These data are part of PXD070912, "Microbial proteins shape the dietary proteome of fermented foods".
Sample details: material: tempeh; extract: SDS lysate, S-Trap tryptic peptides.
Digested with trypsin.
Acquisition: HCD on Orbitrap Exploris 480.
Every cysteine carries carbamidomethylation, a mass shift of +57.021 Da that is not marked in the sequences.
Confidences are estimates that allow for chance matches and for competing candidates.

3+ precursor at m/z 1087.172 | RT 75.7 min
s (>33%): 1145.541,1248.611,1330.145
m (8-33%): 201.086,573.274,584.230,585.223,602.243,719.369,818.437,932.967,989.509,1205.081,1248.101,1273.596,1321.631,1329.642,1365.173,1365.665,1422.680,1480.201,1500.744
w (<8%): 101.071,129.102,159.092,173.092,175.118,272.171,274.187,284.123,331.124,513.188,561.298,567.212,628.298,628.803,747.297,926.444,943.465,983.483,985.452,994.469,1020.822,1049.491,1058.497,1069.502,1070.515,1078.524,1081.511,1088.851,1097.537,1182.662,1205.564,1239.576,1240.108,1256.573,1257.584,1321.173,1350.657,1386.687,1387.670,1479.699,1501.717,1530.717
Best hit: EATNN(+0.98)AYSNTEVIHDVNIQPDDVSATGEVR (55%); else EATN(+0.98)NAYSNTEVIHDVNIQPDDVSATGEVR (40%)
Observed mass: 3258.494 Da
Peak annotations (first sequence):
1145.541  y11+
1330.145  y24++ isotope
1248.611  y23++ isotope
1365.665  y25++ isotope
1248.101  y23++
1273.596  y12+
584.230  b6-H2O+
719.369  y7+
1329.642  y24++
573.274  y11++
201.086  b2+
1480.201  y27++ isotope
818.437  y8+
1365.173  y25++
585.223  b6-NH3+
1500.744  y14+
602.243  b6+
1422.680  y26++
628.803  y12-H2O++ isotope
175.118  y1+
926.444  y17++
1386.687  y13+
284.123  b3-H2O+
513.188  b5-H2O+
173.092  a2+
1257.584  y12-NH3+ isotope
1239.576  y23-NH3++
628.298  y12-H2O++
1081.511  p-NH3+++
1256.573  y12-NH3+
274.187  y2+
101.071  imm Q
985.452  b18-NH3++
331.124  internal TNN(+0.98)
747.297  b7-H2O+
1479.699  y27++
561.298  y5+